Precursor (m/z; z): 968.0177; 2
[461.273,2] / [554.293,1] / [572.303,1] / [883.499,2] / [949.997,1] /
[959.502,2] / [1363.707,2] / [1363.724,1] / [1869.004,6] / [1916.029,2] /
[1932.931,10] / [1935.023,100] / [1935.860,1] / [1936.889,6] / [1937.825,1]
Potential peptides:
  LKDNTPTLSTQQFSINK: 60%
Neutral mass: 1934.021 Da
Peak assignments:
[461.273,2] "y4" / [554.293,1] "b5-H2O" / [572.303,1] "b5" / [883.499,2] "b8" / [949.997,1] "unknown" /
[959.502,2] "p-NH3++" / [1363.707,2] "unknown" / [1363.724,1] "y12" / [1869.004,6] "unknown" / [1916.029,2] "unknown" /
[1932.931,10] "unknown" / [1935.023,100] "p" / [1935.860,1] "unknown" / [1936.889,6] "unknown" / [1937.825,1] "unknown"

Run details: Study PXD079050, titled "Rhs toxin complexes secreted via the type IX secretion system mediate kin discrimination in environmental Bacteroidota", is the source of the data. Sample origin: Chryseobacterium nematophagum. Conditions of this sample: material: culture supernatant (secreted proteins); time: overnight culture; extract: TCA precipitation. The digesting enzyme was trypsin. Instrument = timsTOF HT.